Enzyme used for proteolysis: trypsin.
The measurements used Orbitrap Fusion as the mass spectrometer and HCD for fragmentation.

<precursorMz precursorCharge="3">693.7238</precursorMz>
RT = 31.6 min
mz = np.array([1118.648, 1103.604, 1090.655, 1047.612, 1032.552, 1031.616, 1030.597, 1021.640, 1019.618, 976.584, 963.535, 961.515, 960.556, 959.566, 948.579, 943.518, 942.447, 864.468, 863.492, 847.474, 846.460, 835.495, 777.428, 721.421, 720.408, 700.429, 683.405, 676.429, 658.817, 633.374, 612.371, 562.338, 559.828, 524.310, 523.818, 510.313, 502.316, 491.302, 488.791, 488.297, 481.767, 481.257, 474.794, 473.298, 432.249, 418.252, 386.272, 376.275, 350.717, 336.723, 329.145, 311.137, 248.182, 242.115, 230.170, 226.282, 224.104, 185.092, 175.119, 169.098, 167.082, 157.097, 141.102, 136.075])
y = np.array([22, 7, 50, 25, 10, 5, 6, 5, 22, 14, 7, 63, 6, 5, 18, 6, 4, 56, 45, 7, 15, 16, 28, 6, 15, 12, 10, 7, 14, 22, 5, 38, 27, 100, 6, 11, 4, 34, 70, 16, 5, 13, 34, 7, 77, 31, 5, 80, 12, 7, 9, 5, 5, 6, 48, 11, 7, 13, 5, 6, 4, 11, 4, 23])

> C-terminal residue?
K, that is, lysine.

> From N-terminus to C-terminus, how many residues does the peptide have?
Residues: 17.

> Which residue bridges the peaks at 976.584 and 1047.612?
With a residue mass of 71.037, alanine (A) matches the gap of 71.028.

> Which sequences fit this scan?
(tmt)-RSGVAYIAAPSGSAADK(tmt)
ID confidence: firm

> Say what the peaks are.
b_8²⁺ 524.310, y_1 376.275, b_6²⁺ 432.249, b_7²⁺ 488.791, y_8 961.515, y_7 864.468, a_9 1090.655, tag ion 230.170, b_6 863.492, y_3 562.338, y_2 491.302, y_6 777.428, b_9²⁺ 559.828, b_8 1047.612, imm(Y) 136.075, b_9 1118.648, a_8 1019.618, y_4 633.374, a_7 948.579, a_6 835.495, y_5 720.408, b_6-NH3 846.460, b_7 976.584, y_8²⁺ 481.257, int(PS) 185.092, b_5 700.429, b_5²⁺ 350.717, int(GV) 157.097, y_9 1032.552, b_5-NH3 683.405, int(PSGS) 329.145, b_2 473.298, int(AP) 169.098, b_4-NH3 612.371, b_1 386.272, int(AP-CO) 141.102, int(PS-H2O) 167.082

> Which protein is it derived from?
Bifunctional purine biosynthesis protein ATIC (ATIC, P31939), residues 553 to 569.